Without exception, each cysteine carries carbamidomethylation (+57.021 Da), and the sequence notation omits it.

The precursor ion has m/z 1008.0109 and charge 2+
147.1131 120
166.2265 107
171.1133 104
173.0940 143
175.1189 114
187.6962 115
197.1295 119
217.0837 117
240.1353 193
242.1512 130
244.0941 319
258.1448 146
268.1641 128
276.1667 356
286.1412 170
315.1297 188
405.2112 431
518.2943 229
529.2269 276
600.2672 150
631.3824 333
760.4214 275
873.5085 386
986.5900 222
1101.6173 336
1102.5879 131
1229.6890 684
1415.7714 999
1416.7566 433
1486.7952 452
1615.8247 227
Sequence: DGLNEAWQDLLELIETR
Probability: 0.99
Other candidates: none
Precursor mass error: +3.2 ppm
Share of listed intensity explained: 79%
Bonds covered: 14 of 16
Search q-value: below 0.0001
Precursor neutral mass: 2014.007 Da
Order not shown by the fragments: D1-L3
Peak labels: 175.12 is y1, 276.17 is y2, 405.21 is y3, 518.29 is y4, 631.38 is y5, 760.42 is y6, 873.51 is y7, 986.59 is y8, 1101.62 is y9, 1229.69 is y10, 1415.77 is y11, 1486.80 is y12, 1615.82 is y13, 286.14 is b3, 529.23 is b5, 600.27 is b6, 258.14 is a3, 171.11 is int GL, 244.09 is int NE, 315.13 is int NEA

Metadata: The sample was digested using trypsin. Recorded on Q Exactive HF.